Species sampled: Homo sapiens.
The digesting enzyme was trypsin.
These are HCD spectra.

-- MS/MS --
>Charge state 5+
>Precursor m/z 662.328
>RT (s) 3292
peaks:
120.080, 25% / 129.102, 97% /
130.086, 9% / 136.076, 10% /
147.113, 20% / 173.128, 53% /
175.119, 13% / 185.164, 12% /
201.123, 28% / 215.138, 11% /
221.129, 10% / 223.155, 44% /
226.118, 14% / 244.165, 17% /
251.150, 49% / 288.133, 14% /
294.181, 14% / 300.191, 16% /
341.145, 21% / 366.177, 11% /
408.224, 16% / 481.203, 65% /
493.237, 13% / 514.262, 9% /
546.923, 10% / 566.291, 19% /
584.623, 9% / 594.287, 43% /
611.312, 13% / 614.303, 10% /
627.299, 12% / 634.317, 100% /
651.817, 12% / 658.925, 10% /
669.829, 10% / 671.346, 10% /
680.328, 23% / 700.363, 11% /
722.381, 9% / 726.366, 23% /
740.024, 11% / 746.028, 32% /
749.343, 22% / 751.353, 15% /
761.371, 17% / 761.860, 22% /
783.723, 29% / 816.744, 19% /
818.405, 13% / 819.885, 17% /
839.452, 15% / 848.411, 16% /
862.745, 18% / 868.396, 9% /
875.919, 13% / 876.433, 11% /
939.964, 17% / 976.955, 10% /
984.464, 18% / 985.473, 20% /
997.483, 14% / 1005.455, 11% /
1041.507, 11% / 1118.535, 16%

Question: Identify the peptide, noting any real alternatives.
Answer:
1) HLDDLKGTFAQ(+0.98)LSELHC(+57.02)DKLHVDPENFK [0.95]

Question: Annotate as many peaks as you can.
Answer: 634.317: y5+, 129.102: y1-H2O+, 481.203: b4+, 173.128: int(LS-CO), 251.150: b2+, 223.155: a2+, 594.287: b5+, 201.123: int(LS), 120.080: immonium F, 749.343: y6+, 341.145: int(PEN), 985.473: y8+, 147.113: y1+, 566.291: a5+, 984.464: y16++, 862.745: y22+++, 819.885: y13++, 408.224: y3+, 848.411: y7+, 751.353: y12++, 294.181: y2+, 493.237: y8++, 366.177: b3+, 876.433: y14++, 546.923: y13+++, 614.303: b11++, 658.925: prec-NH3^5, 671.346: y11++, 514.262: b9++, 584.623: y14+++, 722.381: b6+, 130.086: y1-NH3+